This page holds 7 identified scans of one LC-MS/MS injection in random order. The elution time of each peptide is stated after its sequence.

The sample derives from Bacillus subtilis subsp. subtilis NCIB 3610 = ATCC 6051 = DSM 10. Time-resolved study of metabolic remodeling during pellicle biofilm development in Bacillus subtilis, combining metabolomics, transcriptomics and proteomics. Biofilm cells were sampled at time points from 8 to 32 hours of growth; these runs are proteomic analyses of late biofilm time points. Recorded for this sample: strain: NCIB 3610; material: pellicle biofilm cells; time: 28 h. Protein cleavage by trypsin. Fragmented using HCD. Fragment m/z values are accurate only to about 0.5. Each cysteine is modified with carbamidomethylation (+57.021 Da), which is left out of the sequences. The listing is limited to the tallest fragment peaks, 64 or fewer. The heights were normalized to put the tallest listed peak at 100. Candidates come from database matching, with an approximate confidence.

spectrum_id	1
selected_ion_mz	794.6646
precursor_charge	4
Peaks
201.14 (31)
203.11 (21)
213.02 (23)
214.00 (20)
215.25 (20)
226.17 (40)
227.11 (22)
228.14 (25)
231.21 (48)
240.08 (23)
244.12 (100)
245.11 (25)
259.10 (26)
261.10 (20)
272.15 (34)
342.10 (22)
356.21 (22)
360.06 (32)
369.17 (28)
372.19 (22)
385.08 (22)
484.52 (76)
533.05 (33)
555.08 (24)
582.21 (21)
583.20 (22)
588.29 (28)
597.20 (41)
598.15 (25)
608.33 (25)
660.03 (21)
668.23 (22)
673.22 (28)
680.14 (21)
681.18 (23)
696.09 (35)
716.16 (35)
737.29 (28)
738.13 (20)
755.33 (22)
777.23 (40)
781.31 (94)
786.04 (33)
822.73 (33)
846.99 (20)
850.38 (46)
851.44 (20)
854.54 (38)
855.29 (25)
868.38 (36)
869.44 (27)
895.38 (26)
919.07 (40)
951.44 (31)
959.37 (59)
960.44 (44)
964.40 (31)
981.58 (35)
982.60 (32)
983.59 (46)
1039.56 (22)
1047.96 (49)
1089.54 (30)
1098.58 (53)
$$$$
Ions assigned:
- 244.12: y2
- 372.19: y3
- 959.37: y8
- 781.31: y13^2
- 854.54: y14^2
- 1047.96: y17^2
- 201.14: b2
- 272.15: b3
- 385.08: b4
- 755.33: b7
- 868.38: b8
- 981.58: b9
- 226.17: y2-H2O
- 608.33: b6-H2O
- 737.29: b7-H2O
- 960.44: y8+i
Peptide call: EAALKLELLTEEQFNEMVKPEDM[+15.9949]VKPK - 0.90; alternatively EAALKLELLTEEQFNEM[+15.9949]VKPEDMVKPK - 0.10
Recorded at 50.1 min

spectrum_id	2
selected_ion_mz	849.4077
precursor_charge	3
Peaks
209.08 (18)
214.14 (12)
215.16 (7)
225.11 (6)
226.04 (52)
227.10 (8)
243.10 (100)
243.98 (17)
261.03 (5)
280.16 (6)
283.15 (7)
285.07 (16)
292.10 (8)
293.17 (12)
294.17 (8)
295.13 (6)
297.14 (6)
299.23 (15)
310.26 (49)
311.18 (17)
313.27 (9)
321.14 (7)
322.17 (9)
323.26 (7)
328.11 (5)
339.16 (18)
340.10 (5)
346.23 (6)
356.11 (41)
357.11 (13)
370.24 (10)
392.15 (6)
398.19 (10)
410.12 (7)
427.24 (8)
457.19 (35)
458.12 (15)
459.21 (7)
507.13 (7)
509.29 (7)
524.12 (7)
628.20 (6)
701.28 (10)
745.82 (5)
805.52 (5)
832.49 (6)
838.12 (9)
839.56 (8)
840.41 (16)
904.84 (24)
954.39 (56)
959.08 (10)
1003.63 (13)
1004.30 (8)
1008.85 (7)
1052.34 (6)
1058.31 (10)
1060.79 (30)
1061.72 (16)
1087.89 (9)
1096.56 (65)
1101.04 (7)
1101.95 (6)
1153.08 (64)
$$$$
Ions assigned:
- 310.26: y2
- 457.19: y3
- 701.28: y5
- 904.84: y13^2
- 954.39: y14^2
- 1003.63: y15^2
- 1060.79: y16^2
- 243.10: b2
- 356.11: b3
- 427.24: b4
- 214.14: b4^2
- 370.24: b7^2
- 292.10: y2-H2O
- 293.17: y2-NH3
- 225.11: b2-H2O
- 226.04: b2-NH3
- 339.16: b3-NH3
- 410.12: b4-NH3
- 524.12: b5-NH3
- 328.11: a3
- 357.11: b3+i
Peptide call: NQLANVVEWEEFRDDMIFYK - 0.99
Recorded at 56.9 min

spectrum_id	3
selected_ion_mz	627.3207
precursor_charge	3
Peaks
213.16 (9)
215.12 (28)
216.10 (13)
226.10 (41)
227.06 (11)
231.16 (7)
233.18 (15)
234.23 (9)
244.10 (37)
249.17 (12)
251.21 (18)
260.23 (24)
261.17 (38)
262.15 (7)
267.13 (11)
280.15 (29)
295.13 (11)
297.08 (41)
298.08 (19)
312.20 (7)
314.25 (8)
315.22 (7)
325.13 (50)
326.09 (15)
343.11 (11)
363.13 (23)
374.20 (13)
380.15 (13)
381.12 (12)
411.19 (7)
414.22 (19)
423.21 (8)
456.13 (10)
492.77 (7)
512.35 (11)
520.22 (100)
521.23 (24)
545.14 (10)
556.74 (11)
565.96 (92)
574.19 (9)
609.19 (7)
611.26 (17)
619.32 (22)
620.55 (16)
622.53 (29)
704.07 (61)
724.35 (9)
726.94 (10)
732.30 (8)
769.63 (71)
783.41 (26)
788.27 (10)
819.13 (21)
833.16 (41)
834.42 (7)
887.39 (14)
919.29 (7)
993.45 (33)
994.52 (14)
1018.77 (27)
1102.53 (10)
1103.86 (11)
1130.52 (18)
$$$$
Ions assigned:
- 260.23: y2
- 423.21: y3
- 520.22: y4
- 619.32: y5
- 993.45: y8
- 1130.52: y9
- 565.96: y9^2
- 704.07: y11^2
- 769.63: y12^2
- 819.13: y13^2
- 244.10: b2
- 343.11: b3
- 887.39: b7
- 556.74: y9-H2O^2
- 226.10: b2-H2O
- 325.13: b3-H2O
- 456.13: b4-H2O
- 609.19: a5
- 622.53: y10^2 or b10-H2O^2
- 732.30: y6 or b6-H2O
- 521.23: y4+i
- 994.52: y8+i
Peptide call: ENVMYIHCTLVPYIK - 0.99
Recorded at 46.6 min

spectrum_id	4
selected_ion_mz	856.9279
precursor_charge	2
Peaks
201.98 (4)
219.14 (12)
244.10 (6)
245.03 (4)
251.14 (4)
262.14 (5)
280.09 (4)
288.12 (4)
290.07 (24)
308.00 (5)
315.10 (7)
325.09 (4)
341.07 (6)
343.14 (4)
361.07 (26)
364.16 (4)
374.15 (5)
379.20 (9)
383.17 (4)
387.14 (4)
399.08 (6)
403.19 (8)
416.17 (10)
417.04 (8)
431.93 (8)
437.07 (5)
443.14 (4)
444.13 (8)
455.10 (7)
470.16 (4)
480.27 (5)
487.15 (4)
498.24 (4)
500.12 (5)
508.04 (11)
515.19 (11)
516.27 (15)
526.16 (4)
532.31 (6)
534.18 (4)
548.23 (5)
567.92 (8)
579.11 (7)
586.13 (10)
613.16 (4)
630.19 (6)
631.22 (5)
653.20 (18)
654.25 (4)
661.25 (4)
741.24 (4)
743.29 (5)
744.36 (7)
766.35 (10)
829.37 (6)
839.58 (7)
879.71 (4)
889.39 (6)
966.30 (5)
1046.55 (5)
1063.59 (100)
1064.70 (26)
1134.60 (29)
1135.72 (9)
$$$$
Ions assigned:
- 290.07: y2
- 403.19: y3
- 516.27: y4
- 653.20: y5
- 766.35: y6
- 1063.59: y9
- 532.31: y9^2
- 1134.60: y10
- 567.92: y10^2
- 219.14: b2
- 379.20: b3
- 508.04: b4
- 579.11: b5
- 498.24: y4-H2O
- 1046.55: y9-NH3
- 361.07: b3-H2O
- 654.25: y5+i
- 1064.70: y9+i
- 1135.72: y10+i
Peptide call: AM[+15.9949]CEAAPSIIHLLDR - 0.99
Recorded at 46.8 min

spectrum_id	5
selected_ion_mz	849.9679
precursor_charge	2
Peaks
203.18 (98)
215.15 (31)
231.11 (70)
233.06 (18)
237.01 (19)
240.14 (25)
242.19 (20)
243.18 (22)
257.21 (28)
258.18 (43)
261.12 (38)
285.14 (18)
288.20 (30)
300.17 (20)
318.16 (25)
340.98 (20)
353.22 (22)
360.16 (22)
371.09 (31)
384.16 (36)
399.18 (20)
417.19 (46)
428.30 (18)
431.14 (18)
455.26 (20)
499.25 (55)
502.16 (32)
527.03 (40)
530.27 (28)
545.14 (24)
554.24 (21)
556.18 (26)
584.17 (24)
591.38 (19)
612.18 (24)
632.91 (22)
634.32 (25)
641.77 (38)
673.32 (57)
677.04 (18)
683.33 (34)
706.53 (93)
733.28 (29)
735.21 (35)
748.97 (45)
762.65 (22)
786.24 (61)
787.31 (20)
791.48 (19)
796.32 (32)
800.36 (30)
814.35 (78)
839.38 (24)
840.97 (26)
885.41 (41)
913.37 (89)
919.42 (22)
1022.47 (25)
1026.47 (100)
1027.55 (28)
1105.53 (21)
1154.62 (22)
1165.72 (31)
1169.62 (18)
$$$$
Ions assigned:
- 288.20: y3
- 417.19: y4
- 545.14: y5
- 673.32: y6
- 786.24: y7
- 885.41: y8
- 1022.47: y9
- 1169.62: y10
- 800.36: y14^2
- 231.11: b2
- 360.16: b3
- 530.27: b5
- 814.35: b7
- 913.37: b8
- 1026.47: b9
- 1154.62: b10
- 706.53: b12^2
- 796.32: b7-H2O
- 203.18: a2
- 399.18: y4-H2O or b4-H2O
- 641.77: y11^2 or b11^2
- 791.48: b14^2 or y14-H2O^2
- 840.97: parent-H2O^2
- 787.31: y7+i
- 1027.55: b9+i
Peptide call: VMEGLFHVIKQEIGV - 0.99
Recorded at 56.3 min

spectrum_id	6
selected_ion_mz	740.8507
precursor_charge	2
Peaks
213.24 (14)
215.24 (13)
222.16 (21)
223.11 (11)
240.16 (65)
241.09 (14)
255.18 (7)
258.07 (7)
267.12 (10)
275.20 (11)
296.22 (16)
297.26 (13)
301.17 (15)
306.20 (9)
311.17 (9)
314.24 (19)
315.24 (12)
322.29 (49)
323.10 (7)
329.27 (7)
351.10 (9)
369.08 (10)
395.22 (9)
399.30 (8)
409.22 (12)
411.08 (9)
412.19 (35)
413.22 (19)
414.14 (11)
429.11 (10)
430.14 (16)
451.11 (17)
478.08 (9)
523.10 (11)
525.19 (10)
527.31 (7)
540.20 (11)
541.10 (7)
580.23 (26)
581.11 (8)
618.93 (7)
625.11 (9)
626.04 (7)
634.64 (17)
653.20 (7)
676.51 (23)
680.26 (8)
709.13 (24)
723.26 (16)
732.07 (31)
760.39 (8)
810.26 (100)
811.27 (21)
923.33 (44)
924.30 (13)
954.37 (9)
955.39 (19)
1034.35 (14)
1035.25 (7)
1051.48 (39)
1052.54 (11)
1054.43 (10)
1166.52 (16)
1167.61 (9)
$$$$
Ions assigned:
- 322.29: y2
- 451.11: y3
- 580.23: y4
- 709.13: y5
- 810.26: y6
- 923.33: y7
- 1051.48: y8
- 1166.52: y9
- 676.51: y11^2
- 258.07: b2
- 430.14: b4
- 1034.35: y8-NH3
- 240.16: b2-H2O
- 412.19: b4-H2O
- 540.20: b5-H2O
- 653.20: b6-H2O
- 732.07: parent-H2O^2
- 581.11: y4+i
- 811.27: y6+i
- 924.30: y7+i
- 1035.25: y8-NH3+i
- 1052.54: y8+i
- 1167.61: y9+i
Peptide call: EKGDQITEEEFR - 0.99
Recorded at 25.2 min

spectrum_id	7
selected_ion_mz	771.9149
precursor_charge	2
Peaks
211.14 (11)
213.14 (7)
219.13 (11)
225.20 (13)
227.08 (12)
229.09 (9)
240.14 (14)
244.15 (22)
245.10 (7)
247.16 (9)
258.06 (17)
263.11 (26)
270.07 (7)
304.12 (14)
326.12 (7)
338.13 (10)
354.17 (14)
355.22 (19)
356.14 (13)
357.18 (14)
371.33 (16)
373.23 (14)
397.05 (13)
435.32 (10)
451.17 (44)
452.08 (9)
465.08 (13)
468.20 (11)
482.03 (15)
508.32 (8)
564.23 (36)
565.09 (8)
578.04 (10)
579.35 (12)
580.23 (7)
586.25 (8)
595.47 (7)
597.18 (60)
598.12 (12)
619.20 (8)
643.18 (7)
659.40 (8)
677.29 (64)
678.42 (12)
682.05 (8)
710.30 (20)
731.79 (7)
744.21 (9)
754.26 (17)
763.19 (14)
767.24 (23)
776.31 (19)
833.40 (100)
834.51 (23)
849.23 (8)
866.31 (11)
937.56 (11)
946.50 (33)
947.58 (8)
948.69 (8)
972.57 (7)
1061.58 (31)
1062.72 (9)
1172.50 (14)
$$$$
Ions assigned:
- 304.12: y2
- 451.17: y3
- 564.23: y4
- 677.29: y5
- 776.31: y6
- 833.40: y7
- 946.50: y8
- 1061.58: y9
- 595.47: y10^2
- 354.17: b3
- 482.03: b4
- 597.18: b5
- 710.30: b6
- 767.24: b7
- 866.31: b8
- 659.40: y5-H2O
- 586.25: y10-H2O^2
- 465.08: b4-NH3
- 849.23: b8-NH3
- 326.12: a3
- 452.08: y3+i
- 565.09: y4+i
- 598.12: b5+i
- 678.42: y5+i
- 834.51: y7+i
- 947.58: y8+i
- 1062.72: y9+i
Peptide call: [-17.0265]-QLEQDLGVLLFER - 0.99
Recorded at 69.3 min